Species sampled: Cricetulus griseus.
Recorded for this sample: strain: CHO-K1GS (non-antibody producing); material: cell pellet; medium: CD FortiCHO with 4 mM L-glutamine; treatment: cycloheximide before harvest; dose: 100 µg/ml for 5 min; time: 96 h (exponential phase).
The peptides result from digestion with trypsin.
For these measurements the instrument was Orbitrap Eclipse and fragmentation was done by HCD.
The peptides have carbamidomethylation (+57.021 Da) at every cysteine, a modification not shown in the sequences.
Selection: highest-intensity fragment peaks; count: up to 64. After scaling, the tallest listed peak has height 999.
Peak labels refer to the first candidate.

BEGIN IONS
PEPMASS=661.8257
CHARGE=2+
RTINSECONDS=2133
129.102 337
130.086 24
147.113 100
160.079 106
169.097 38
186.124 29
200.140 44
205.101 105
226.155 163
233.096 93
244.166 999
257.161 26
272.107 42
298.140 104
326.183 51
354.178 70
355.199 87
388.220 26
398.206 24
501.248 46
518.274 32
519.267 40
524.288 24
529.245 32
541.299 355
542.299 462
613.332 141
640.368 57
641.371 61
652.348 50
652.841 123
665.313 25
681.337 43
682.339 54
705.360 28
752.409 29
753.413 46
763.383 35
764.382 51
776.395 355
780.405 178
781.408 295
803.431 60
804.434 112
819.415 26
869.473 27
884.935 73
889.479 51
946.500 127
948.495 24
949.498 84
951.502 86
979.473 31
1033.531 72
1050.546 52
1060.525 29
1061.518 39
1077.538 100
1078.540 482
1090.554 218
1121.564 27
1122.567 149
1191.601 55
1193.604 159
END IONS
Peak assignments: 147.113 = y1, 244.166 = y2, 542.299 = y5, 613.332 = y6, 776.395 = y7, 889.479 = y8, 946.500 = y9, 1033.531 = y10, 1090.554 = y11, 1191.601 = y12, 233.096 = b2, 129.102 = y1-H2O, 130.086 = y1-NH3, 226.155 = y2-H2O, 524.288 = y5-H2O, 272.107 = b3-H2O, 529.245 = b6-H2O, 205.101 = a2, 169.097 = internal AP
What it could be:
* MTGSGIYAPNSPK, 0.99
Mass error: +2.4 ppm | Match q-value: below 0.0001 | Protein: Pantetheinase (Vnn1, G3I740) | Order not fixed by the main ion series: P9-S11